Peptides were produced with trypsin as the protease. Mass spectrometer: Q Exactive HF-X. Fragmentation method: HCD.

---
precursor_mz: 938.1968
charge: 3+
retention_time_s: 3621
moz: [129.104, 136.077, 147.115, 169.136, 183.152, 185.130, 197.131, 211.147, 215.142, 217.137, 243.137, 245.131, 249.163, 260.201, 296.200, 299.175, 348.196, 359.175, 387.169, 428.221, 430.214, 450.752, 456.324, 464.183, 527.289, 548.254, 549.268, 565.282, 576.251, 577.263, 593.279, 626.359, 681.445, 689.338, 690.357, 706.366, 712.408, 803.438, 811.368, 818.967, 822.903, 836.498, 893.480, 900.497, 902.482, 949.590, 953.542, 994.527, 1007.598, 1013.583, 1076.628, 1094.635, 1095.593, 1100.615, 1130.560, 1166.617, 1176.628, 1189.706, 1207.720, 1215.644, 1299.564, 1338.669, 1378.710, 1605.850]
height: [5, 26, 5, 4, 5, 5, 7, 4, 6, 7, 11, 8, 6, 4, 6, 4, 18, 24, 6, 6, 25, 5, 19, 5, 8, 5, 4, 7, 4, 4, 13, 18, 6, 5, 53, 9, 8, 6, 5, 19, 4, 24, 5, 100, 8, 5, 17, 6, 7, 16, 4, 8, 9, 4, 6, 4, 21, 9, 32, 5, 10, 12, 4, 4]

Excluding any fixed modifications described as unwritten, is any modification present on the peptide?
Yes, it bears oxidation on M22.

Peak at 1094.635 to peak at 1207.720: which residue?
The interval measures 113.085 and matches leucine or isoleucine (L/I), residue mass 113.084.

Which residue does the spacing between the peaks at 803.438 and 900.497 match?
gap=97.059; residue=proline (P); residue mass=97.053

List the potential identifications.
1. IGQEVGKPVVSIPFNAYIPIPM[+15.9949]GIEK, probability 0.99

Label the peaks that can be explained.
{"y1-H2O": 129.104, "immonium Y": 136.077, "y1": 147.115, "internal PV-CO": 169.136, "internal IP-CO": 183.152, "internal PV": 197.131, "internal IP": 211.147, "internal IE-CO": 215.142, "internal PF-CO": 217.137, "internal IE": 243.137, "internal PF": 245.131, "internal PVV": 296.200, "b3": 299.175, "b7-NH3++": 348.196, "internal PFN": 359.175, "b4": 428.221, "internal PFNA": 430.214, "y8++": 450.752, "b5": 527.289, "internal PFNAY": 593.279, "y6-CH4SO": 626.359, "y6": 690.357, "internal PFNAYI": 706.366, "b7": 712.408, "y7": 803.438, "b16++": 818.967, "y8-CH4SO": 836.498, "y8": 900.497, "y9-CH4SO": 949.590, "b10": 1007.598, "y9": 1013.583, "b11-H2O": 1076.628, "b11": 1094.635, "b12-H2O": 1189.706, "b12": 1207.720, "y14": 1605.850}

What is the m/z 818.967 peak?
The ion observed at m/z 818.967 is b16++. It represents the first 16 residues (IGQEVGKPVVSIPFNA), charge 2+.

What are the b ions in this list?
b3, b4, b5, b7, b10, b11, b12 and b16.

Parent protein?
PTS cellobiose transporter subunit IIB (KII88_03070, A0AB35FY55, Leuconostoc gelidum), residues 70 to 95; the same sequence is also encoded elsewhere (other genes: 1).

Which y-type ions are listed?
y1, y6, y7, y8, y9 and y14.